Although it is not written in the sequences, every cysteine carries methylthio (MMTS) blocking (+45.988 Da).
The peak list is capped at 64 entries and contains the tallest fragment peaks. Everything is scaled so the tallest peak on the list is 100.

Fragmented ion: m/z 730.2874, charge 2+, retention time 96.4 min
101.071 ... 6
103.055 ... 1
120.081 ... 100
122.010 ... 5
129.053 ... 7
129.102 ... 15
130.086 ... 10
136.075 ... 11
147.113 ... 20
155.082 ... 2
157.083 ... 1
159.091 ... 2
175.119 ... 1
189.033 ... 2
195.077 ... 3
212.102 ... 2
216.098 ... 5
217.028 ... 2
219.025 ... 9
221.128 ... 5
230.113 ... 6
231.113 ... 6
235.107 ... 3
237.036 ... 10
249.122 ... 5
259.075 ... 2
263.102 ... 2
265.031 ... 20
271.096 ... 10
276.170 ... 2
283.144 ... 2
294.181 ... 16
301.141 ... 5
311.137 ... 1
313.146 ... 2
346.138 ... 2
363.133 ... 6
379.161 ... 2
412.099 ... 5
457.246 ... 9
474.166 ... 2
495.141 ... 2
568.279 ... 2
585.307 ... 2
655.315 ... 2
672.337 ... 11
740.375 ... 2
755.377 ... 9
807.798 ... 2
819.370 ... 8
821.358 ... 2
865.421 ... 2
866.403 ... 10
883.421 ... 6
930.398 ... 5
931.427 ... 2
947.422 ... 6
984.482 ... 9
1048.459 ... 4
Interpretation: CDFTQM(ox)SQYFK
Est. probability: 99%
Runners-up: none in contention
Elemental formula: C63H90N14O20S3; Calculated mass: 1458.5618 Da; Precursor error: -1.1 ppm; Intensity explained: 79%; Bonds covered: 9 of 10; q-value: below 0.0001; Protein match: DNA topoisomerase 1 (TOP1, P11387); Residues: 300-310; Organism: Homo sapiens; Observed mass: 1458.560 Da; Stretches of unproven order: C1-D2
Peak assignments:
y1	147.113
y2	294.181
y3	457.246
y4	585.307
y5	672.337
y6	819.370
y7	947.422
y8	1048.459
b2	265.031
b3	412.099
y1-H2O	129.102
y1-NH3	130.086
y2-H2O	276.170
y4-NH3	568.279
y5-NH3	655.315
y7-NH3	930.398
y8-CH4SO	984.482
b4-H2O	495.141
a1	122.010
a2	237.036
int(TQ-H2O)	212.102
int(SQ)	216.098
int(FT-CO)	221.128
int(TQ)	230.113
int(FT-H2O)	231.113
int(DF-CO)	235.107
int(FT)	249.122
int(DF)	263.102
int(YF-CO)	283.144
int(YF)	311.137
int(QM(ox)S)	363.133
int(SQY)	379.161
imm. Q	101.071
imm. F	120.081
imm. Y	136.075

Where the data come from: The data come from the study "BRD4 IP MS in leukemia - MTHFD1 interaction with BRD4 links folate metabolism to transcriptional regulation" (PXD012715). This sample is of Homo sapiens origin. The sample: material: nuclear extract of leukemia cells; extract: BRD4 immunopurification, on-bead digest. The digesting enzyme was trypsin. Data were collected with HCD fragmentation on Q Exactive.